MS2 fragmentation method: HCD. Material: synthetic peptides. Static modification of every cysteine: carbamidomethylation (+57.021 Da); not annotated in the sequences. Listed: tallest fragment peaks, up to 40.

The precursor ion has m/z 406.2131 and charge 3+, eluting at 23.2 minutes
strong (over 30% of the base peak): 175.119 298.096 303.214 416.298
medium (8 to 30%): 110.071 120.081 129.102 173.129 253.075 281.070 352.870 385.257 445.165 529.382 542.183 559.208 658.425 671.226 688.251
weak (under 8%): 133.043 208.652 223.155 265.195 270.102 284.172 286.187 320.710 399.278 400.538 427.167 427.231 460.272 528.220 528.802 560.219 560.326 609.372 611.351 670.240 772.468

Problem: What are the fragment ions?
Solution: 175.119 y1 +R, 303.214 y2 +K, 416.298 y3 +L, 208.652 y3^2, 529.382 y4 +I, 265.195 y4^2, 658.425 y5 +E, 772.468 y6 +N, 460.272 y7^2 +F, 528.802 y8^2 +H, 352.870 y8^3, 298.096 b2 +CH, 445.165 b3 +F, 559.208 b4 +N, 688.251 b5 +E, 286.187 y2-NH3, 320.710 y5-H2O^2, 542.183 b4-NH3, 670.240 b5-H2O, 671.226 b5-NH3, 133.043 a1, 270.102 a2, 400.538 p-NH3^3, 528.220 internal HFNE, 110.071 Imm-H, 120.081 Imm-F

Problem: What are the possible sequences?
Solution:
  CHFNEILKR (almost certain)